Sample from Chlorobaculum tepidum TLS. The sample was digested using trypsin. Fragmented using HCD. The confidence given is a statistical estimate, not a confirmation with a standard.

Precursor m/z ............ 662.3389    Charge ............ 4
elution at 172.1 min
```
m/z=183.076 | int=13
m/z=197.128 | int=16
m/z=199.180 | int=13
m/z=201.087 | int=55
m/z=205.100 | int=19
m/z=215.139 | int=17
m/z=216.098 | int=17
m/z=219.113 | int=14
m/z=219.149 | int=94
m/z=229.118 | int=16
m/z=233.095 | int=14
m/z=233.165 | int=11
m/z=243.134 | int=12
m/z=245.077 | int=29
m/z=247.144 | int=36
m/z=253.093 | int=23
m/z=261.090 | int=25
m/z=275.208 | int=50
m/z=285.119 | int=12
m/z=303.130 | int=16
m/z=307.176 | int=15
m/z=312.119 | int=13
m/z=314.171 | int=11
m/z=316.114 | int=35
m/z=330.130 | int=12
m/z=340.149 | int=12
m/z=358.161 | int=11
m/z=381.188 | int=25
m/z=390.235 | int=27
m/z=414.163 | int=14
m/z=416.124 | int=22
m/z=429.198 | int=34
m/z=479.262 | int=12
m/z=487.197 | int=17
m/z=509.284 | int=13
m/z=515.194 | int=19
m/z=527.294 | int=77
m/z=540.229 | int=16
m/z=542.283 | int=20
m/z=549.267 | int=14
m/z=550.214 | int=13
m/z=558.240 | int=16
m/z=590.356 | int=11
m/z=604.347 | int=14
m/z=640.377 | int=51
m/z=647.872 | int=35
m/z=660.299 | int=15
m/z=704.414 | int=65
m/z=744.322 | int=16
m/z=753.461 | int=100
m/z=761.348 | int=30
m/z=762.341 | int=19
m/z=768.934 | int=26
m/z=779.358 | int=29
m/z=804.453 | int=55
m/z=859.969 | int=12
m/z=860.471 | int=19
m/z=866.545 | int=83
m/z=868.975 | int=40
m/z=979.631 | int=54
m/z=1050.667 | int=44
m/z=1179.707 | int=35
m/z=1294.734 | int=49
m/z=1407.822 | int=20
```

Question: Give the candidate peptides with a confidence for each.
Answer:
1) FVTNSETMEAELDEALILIHDKK, confident

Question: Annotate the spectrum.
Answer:
ion	m/z
y6	753.461
a2	219.149
y7	866.545
y4	527.294
y12^2	704.414
EA internal	201.087
y14^2	804.453
y8	979.631
y5	640.377
y2	275.208
y11	1294.734
y9	1050.667
y15^2	868.975
b2	247.144
y10	1179.707
DEA internal	316.114
y11^2	647.872
AELD internal	429.198
b7-18	761.348
DE internal	245.077
b7	779.358
y3	390.235
y13^2	768.934
HDK internal	381.188
ME internal	261.090
HD internal	253.093
y12	1407.822
y15-18^2 iso1	860.471
TM-28 internal	205.100
EL-28 internal	215.139
TN internal	216.098
LD internal	229.118
TNS internal	303.130
b6-18	660.299
TM internal	233.095
b5	549.267
y4-18	509.284
EA-18 internal	183.076
EAE-18 internal	312.119
EAE internal	330.130
y15-18^2	859.969
TNS-18 internal	285.119
EL internal	243.134
ELD-18 internal	340.149
LIHD internal	479.262
ELD internal	358.161
AEL internal	314.171
y10^2	590.356

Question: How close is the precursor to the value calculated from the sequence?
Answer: The m/z should be 662.3387 in theory, so the error is +0.2 ppm.

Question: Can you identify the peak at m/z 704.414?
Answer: The signal at m/z 704.414 is annotated y12^2: the last 12 residues (LDEALILIHDKK), charge 2+.